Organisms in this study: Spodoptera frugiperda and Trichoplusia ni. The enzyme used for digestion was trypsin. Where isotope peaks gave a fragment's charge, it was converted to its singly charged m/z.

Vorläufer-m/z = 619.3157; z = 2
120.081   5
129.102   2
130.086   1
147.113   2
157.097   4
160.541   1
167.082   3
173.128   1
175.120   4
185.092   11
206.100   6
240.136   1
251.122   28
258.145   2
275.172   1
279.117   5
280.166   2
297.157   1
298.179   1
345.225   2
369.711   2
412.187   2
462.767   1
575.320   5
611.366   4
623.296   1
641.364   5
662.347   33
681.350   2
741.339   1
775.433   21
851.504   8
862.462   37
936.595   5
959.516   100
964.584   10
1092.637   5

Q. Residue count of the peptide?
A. The peptide has 11 residues.

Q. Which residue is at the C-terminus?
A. R, arginine.

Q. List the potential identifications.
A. MFPSISTEAVR
Certainty: 99%
Other candidates: none

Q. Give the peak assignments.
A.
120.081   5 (imm(F))
129.102   2 (?)
130.086   1 (?)
147.113   2 (?)
157.097   4 (int(PS-CO))
160.541   1 (?)
167.082   3 (int(PS-H2O))
173.128   1 (?)
175.120   4 (y1)
185.092   11 (int(PS))
206.100   6 (?)
240.136   1 (?)
251.122   28 (a2)
258.145   2 (?)
275.172   1 (?)
279.117   5 (b2)
280.166   2 (int(PSI-H2O))
297.157   1 (?)
298.179   1 (int(PSI))
345.225   2 (y3)
369.711   2 (?)
412.187   2 (?)
462.767   1 (?)
575.320   5 (y5)
611.366   4 (?)
623.296   1 (?)
641.364   5 (?)
662.347   33 (y6)
681.350   2 (?)
741.339   1 (?)
775.433   21 (y7)
851.504   8 (?)
862.462   37 (y8)
936.595   5 (?)
959.516   100 (y9)
964.584   10 (?)
1092.637   5 (?)

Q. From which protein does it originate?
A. asparaginase (LOC113504784, A0A7E5WQV4, Trichoplusia ni), residues 285 to 295.

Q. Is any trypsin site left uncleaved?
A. No missed sites.